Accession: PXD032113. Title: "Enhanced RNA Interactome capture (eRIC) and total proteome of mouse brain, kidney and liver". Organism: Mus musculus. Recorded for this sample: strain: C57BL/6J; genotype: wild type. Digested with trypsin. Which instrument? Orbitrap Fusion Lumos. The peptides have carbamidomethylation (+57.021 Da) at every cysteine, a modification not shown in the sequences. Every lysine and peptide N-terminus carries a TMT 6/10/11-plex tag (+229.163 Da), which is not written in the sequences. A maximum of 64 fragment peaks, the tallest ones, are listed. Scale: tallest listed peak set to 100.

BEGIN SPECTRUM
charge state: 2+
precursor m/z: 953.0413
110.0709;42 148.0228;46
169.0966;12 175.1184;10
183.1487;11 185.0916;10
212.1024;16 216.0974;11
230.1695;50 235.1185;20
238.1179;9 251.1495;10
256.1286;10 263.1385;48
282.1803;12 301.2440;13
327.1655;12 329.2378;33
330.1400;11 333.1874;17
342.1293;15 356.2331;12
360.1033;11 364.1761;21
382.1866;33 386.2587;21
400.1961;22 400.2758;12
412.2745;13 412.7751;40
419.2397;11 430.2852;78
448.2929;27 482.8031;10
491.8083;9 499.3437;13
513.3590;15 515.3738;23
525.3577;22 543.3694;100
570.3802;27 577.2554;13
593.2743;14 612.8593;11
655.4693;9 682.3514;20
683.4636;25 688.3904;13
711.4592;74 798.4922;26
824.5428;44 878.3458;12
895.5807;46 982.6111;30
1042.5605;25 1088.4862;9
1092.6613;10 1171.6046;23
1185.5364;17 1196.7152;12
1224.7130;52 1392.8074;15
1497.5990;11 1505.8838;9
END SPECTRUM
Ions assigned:
- 263.1385: y2 +PF
- 400.1961: y3 +H
- 329.2378: b1 +V
- 430.2852: b2 +T
- 543.3694: b3 +I
- 711.4592: b5 +PA
- 824.5428: b6 +L
- 895.5807: b7 +A
- 982.6111: b8 +S
- 1224.7130: b10 +QN
- 1392.8074: b12 +PA
- 1505.8838: b13 +I
- 382.1866: y3-H2O
- 412.2745: b2-H2O
- 525.3577: b3-H2O
- 1092.6613: b9-H2O
- 301.2440: a1
- 515.3738: a3
- 683.4636: a5
- 1196.7152: a10
- 169.0966: int PA
- 212.1024: int NP
- 216.0974: int SQ
- 235.1185: int HP
- 251.1495: int IH
- 282.1803: int IPA
- 330.1400: int SQN
- 419.2397: int PAIH
- 110.0709: H immonium
- 230.1695: cleaved tag
Leading candidate: VTIPALASQNPAIHPF
Match confidence: high, 99%
Other possibilities: none found
Elemental formula: C86[13C]4H142N21[15N]O23; Monoisotopic mass: 1904.0723 Da; Precursor mass error: -2.2 ppm; Explained intensity: 61%; Backbone bonds with an ion: 11 of 15; From protein: APOBEC1 complementation factor (A1cf, Q5YD48); Location: 483-498; Measured neutral mass: 1904.068 Da; Specificity: one end was not made by the enzyme; Stretches of unproven order: P4-A5, Q9-N10, P11-A12, P15-F16